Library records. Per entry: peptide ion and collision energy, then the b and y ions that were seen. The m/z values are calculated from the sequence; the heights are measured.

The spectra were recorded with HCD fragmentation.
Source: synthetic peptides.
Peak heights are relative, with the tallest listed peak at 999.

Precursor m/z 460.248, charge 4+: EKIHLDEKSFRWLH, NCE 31
156.077 999 y1
258.145 10 b2
269.161 20 y2
368.198 80 y8^3
379.708 20 y5^2
406.540 10 y9^3
423.224 90 y6^2
444.235 140 y10^3
487.272 80 y7^2
489.921 240 y11^3
508.288 30 b4
527.616 120 y12^3
551.793 110 y8^2
561.639 20 b13^3
570.314 20 y13^3
609.307 150 y9^2
611.341 10 y4
665.849 120 y10^2
734.378 40 y11^2
736.399 20 b6
758.410 20 y5
845.442 50 y6

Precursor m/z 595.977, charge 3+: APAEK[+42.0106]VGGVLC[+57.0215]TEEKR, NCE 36
169.097 300 b2
175.119 250 y1
240.134 110 b3
270.145 10 b5^2
303.214 260 y2
331.677 50 y5^2
348.190 30 b7^2
369.177 60 b4
376.701 20 b8^2
411.692 160 y6^2
432.257 140 y3
468.234 410 y7^2
517.769 20 y8^2
539.282 160 b5
546.279 20 y9^2
561.299 260 y4
574.790 170 y10^2
624.324 180 y11^2
638.351 100 b6
662.347 679 y5
695.372 50 b7
709.377 60 y12^2
752.394 240 b8
773.898 70 y13^2
809.417 80 y14^2
822.377 999 y6
851.462 180 b9
935.461 529 y7
964.546 20 b10
1034.530 60 y8
1091.551 120 y9
1148.573 529 y10
1247.641 170 y11
1417.747 20 y12

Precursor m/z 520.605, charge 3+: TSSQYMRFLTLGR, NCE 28
189.087 140 b2
232.140 10 y2
345.224 20 y3
431.767 30 y7^2
446.272 80 y4
497.287 90 y8^2
559.356 20 y5
578.818 250 y9^2
642.848 190 y10^2
686.364 999 y11^2
706.425 10 y6
729.880 330 y12^2

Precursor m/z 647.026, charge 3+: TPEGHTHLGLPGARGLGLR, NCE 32
175.119 256 y1
199.108 195 b2
437.214 37 b8^2
448.775 195 y9^2
465.725 49 b9^2
522.231 73 b5
533.828 451 y11^2
590.370 427 y12^2
658.899 938 y13^2
709.423 999 y14^2
777.952 305 y15^2
806.463 597 y16^2
870.984 402 y17^2
882.979 37 b18^2
919.511 85 y18^2
1043.527 73 b10

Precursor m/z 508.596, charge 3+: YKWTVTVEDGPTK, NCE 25
147.113 40 y1
248.160 20 y2
292.166 70 b2
323.656 20 y6^2
339.684 30 b5^2
345.213 50 y3
373.190 140 y7^2
390.208 120 b6^2
402.235 240 y4
423.714 110 y8^2
439.742 20 b7^2
473.248 20 y9^2
478.245 20 b3
517.262 360 y5
561.777 10 b9^2
579.293 150 b4
646.304 999 y6
678.361 180 b5
680.859 40 y12^2
745.373 490 y7
779.409 200 b6
846.420 450 y8
878.477 50 b7

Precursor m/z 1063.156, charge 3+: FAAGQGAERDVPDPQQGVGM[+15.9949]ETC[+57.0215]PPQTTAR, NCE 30
175.119 70 y1
219.113 140 b2
246.156 70 y2
290.150 50 b3
337.185 30 y6^2
347.204 100 y3
385.711 270 y7^2
448.251 130 y4
465.727 20 y8^2
475.230 30 b5
502.233 20 b10^2
551.767 30 b11^2
576.310 30 y5
603.289 10 b7
657.807 20 b13^2
673.363 180 y6
682.800 20 y12^2
706.334 20 b14^2
732.331 20 b8
760.845 30 y14^2
770.416 999 y7
824.875 60 y15^2
834.392 60 b16^2
862.903 140 b17^2
888.432 40 b9
912.437 50 b18^2
930.446 290 y8
937.430 290 y17^2
940.948 20 b19^2
1003.459 200 b10
1014.466 20 b20^2
1031.494 250 y9
1043.470 140 y19^2
1102.528 549 b11
1160.536 170 y10
1228.568 10 y22^2
1293.090 10 y23^2
1307.572 40 y11
1314.607 529 b13
1357.119 50 y25^2
1364.593 270 y12
1411.660 20 b14
1421.132 10 b27^2
1463.662 30 y13
1485.177 20 y28^2
1520.683 110 y14
1539.719 80 b15
1648.742 20 y15
1667.777 50 b16
1724.799 20 b17
1823.867 30 b18
1873.853 20 y17

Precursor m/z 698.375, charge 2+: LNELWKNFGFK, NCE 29
147.113 120 y1
228.134 460 b2
357.177 679 b3
463.748 20 y7^2
470.261 110 b4
520.290 70 y8^2
584.811 180 y9^2
641.833 330 y10^2
656.340 40 b5
740.409 410 y6
926.488 999 y7
1039.572 440 y8
1168.615 430 y9
1282.658 100 y10

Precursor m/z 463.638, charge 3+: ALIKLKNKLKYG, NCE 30
185.128 300 b2
239.103 210 y2
298.213 20 b3
304.692 30 y5^2
361.713 70 y6^2
367.198 110 y3
425.761 60 y7^2
480.282 90 y4
482.303 170 y8^2
539.392 30 b5
546.350 629 y9^2
575.905 40 b10^2
602.892 999 y10^2
608.377 70 y5
659.434 200 y11^2
722.420 70 y6
850.515 70 y7
963.599 120 y8

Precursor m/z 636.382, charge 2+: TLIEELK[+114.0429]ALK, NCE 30
147.113 140 y1
215.139 919 b2
260.197 70 y2
328.223 130 b3
331.234 130 y3
457.266 50 b4
472.774 20 y7^2
529.316 330 y8^2
573.372 180 y4
585.858 40 y9^2
686.456 190 y5
699.392 30 b6
815.499 400 y6
941.530 20 b7
944.541 999 y7
1012.567 20 b8
1057.625 949 y8
1125.651 30 b9
1170.709 10 y9

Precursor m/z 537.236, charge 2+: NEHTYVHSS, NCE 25
106.050 239 y1
193.082 343 y2
244.093 134 b2
330.141 283 y3
381.152 194 b3
415.693 999 y7^2
429.209 45 y4
441.199 924 b7^2
480.215 119 y8^2
482.199 134 b4
484.715 641 b8^2
592.273 149 y5
645.263 75 b5
693.320 358 y6
744.331 462 b6
830.379 268 y7
881.390 149 b7

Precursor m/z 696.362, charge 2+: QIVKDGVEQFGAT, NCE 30
120.066 999 y1
191.103 611 y2
242.150 999 b2
248.124 42 y3
341.218 458 b3
395.193 680 y4
435.240 180 b8^2
469.313 55 b4
499.269 500 b9^2
523.251 194 y5
572.803 222 b10^2
601.314 333 b11^2
636.833 97 b12^2
641.362 83 b6
652.294 55 y6
740.430 278 b7
869.473 472 b8
997.531 666 b9
1051.505 347 y10
1144.600 166 b10
1150.574 555 y11
1201.621 139 b11

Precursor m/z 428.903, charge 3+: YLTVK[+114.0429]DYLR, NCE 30
175.119 320 y1
277.155 280 b2
288.203 300 y2
378.202 100 b3
404.719 220 y5^2
451.266 529 y3
454.253 220 y6^2
477.271 40 b4
504.777 160 y7^2
561.319 30 y8^2
566.293 999 y4
808.431 889 y5
907.500 160 y6
1008.547 60 y7

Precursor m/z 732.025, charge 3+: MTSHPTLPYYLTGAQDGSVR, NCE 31
175.119 150 y1
274.187 20 y2
366.685 30 y7^2
384.689 20 b7^2
418.241 490 y4
433.215 120 b8^2
445.720 70 y9^2
457.186 120 b4
514.747 60 b9^2
533.268 240 y5
596.279 70 b10^2
655.287 40 b6
661.326 330 y6
703.345 20 b12^2
732.363 899 y7
768.371 390 b7
789.385 999 y8
890.433 899 y9
1003.517 240 y10
1010.478 40 b19^2
1028.487 569 b9
1166.580 40 y11
1191.550 370 b10
1304.634 40 b11